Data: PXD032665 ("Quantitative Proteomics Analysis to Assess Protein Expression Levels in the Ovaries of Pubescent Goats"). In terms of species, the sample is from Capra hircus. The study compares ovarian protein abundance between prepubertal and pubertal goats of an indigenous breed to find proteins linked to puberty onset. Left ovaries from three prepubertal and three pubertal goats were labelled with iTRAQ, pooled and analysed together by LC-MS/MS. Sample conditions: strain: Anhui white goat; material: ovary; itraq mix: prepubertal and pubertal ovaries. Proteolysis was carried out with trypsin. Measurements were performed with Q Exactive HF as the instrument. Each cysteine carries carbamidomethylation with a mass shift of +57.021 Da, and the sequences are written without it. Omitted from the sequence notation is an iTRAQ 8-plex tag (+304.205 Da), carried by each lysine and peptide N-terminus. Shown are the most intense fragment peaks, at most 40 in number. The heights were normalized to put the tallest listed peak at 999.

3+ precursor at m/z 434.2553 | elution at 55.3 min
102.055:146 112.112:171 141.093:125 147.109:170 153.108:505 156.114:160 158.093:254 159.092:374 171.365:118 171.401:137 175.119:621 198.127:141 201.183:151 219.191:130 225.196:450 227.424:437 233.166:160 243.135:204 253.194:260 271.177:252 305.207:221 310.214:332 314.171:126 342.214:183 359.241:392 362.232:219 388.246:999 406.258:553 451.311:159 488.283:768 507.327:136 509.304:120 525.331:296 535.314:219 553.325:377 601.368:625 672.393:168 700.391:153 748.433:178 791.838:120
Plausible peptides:
1. TFFLEALR, confident, 99%
Monoisotopic mass: 1299.7494 Da
Mass error: -4.1 ppm
Matched intensity: 49%
Cleavages seen: 6 of 7
Precursor neutral mass: 1299.744 Da
Order not fixed by the main ion series: A6-L7
Interpreted peaks: 102.055 Imm-E, 158.093 y1-NH3, 175.119 y1, 243.135 internal LE, 271.177 y2-NH3, 314.171 internal LEA, 342.214 y3-NH3, 359.241 y3, 406.258 b1, 488.283 y4, 525.331 a2, 535.314 b2-H2O, 553.325 b2, 601.368 y5, 672.393 a3, 700.391 b3, 748.433 y6